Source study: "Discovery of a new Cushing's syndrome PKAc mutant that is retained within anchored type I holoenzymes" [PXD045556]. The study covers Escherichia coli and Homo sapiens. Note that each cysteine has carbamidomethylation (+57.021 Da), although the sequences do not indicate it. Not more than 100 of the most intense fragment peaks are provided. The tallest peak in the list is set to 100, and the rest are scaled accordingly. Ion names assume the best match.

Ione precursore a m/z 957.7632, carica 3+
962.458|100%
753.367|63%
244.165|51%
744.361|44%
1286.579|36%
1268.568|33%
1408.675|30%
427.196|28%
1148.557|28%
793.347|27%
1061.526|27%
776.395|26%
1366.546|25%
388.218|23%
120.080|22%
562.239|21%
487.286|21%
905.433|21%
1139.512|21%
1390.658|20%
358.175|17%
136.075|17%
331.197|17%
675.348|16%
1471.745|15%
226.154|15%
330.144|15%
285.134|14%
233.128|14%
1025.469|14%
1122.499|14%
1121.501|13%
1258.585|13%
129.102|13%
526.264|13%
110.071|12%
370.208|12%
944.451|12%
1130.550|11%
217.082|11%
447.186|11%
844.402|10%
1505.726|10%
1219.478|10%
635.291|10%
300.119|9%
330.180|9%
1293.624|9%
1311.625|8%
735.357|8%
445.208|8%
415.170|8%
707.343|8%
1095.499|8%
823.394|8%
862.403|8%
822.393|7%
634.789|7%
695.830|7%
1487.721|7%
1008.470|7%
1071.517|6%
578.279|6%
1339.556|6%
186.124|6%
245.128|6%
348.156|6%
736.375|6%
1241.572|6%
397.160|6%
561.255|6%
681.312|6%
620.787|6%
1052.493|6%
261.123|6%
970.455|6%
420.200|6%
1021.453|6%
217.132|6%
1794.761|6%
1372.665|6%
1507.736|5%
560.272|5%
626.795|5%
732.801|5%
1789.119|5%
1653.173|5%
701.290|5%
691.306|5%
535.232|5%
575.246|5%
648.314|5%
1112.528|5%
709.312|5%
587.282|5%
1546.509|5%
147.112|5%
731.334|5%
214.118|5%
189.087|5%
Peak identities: 110.071 -> immonium H | 120.080 -> immonium F | 129.102 -> y1-H2O | 136.075 -> immonium Y | 147.112 -> y1 | 189.087 -> a2 | 217.082 -> b2 | 217.132 -> int. FP-CO | 226.154 -> y2-H2O | 233.128 -> int. PY-CO | 244.165 -> y2 | 245.128 -> int. FP | 261.123 -> int. PY | 285.134 -> int. FH | 300.119 -> b3-H2O | 331.197 -> y3 | 358.175 -> int. PPY | 370.208 -> y4-H2O | 388.218 -> y4 | 415.170 -> int. HYN | 447.186 -> b4-H2O | 487.286 -> y5 | 560.272 -> b5-H2O | 561.255 -> b9-H2O++ | 562.239 -> int. FHYN | 578.279 -> b5 | 634.789 -> b10-H2O++ | 635.291 -> b10-H2O++ isotope | 675.348 -> y7 | 695.830 -> y14-H3PO4++ | 707.343 -> b6-H2O | 744.361 -> y15-H3PO4++ | 776.395 -> y8 | 793.347 -> y15++ | 844.402 -> b7-H2O | 862.403 -> b7 | 905.433 -> y9 | 944.451 -> y10-H2O | 962.458 -> y10 | 1025.469 -> b8 | 1061.526 -> y11 | 1121.501 -> b9-H2O | 1122.499 -> b9-H2O isotope | 1130.550 -> y12-H3PO4 | 1139.512 -> b9 | 1258.585 -> a10 | 1268.568 -> b10-H2O | 1286.579 -> b10 | 1390.658 -> y14-H3PO4 | 1487.721 -> y15-H3PO4
Likeliest peptide: TDTFLFHYNFPPYS[+79.9663]VGETGMVGSPK
Confidence: 0.55
Alternatives: TDT[+79.9663]FLFHYNFPPYSVGETGMVGSPK (prob. 0.40)
Precursor neutral mass: 2870.268 Da